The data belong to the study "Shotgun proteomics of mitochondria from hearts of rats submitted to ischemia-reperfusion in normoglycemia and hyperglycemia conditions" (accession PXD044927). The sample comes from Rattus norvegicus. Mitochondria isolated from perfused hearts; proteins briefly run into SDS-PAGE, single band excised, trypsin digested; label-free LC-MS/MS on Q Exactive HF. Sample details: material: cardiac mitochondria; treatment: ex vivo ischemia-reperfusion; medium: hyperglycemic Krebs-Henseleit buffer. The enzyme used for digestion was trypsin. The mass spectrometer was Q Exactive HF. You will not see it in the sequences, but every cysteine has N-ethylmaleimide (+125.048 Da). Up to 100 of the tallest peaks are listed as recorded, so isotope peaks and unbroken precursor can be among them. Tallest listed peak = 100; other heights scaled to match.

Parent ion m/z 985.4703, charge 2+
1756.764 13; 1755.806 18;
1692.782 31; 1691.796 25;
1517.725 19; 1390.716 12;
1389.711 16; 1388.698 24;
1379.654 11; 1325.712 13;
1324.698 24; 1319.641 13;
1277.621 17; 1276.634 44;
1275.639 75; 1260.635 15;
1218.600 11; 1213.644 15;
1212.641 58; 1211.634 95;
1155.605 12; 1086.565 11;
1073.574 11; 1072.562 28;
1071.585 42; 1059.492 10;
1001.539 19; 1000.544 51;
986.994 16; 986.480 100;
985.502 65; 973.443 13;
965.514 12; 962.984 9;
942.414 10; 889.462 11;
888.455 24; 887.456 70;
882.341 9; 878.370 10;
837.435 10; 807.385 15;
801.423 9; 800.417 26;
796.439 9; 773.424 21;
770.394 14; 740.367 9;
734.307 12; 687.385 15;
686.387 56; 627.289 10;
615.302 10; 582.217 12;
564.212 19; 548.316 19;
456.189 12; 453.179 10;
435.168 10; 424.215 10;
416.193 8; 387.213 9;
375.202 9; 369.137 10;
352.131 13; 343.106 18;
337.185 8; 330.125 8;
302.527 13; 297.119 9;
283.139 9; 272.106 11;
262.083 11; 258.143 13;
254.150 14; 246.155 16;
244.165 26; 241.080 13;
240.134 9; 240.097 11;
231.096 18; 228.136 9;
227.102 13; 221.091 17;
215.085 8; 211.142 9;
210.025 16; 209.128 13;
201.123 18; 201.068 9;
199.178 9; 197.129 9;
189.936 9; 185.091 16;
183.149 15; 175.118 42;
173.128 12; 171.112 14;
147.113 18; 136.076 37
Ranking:
#1 YGMTEIGM(ox)ALSNPLTEAR | 99%
Modifications: oxidation on M8
Intensity explained: 45%
Species: Rattus norvegicus
Observed mass: 1968.926 Da
Peaks accounted for: {"136.076": "imm. Y", "175.118": "y1", "221.091": "b2", "246.155": "y2", "352.131": "b3", "375.202": "y3", "435.168": "b4-H2O", "453.179": "b4", "564.212": "b5-H2O", "582.217": "b5", "686.387": "y6", "687.385": "y6 iso1", "734.307": "b7-H2O", "800.417": "y7", "801.423": "y7 iso1", "887.456": "y8", "888.455": "y8 iso1", "889.462": "y8 iso2", "1000.544": "y9", "1001.539": "y9 iso1", "1071.585": "y10", "1211.634": "y12-CH4SO", "1212.641": "y12-CH4SO iso1", "1213.644": "y12-CH4SO iso2", "1218.600": "y11", "1275.639": "y12", "1276.634": "y12 iso1", "1388.698": "y13", "1389.711": "y13 iso1", "1390.716": "y13 iso2"}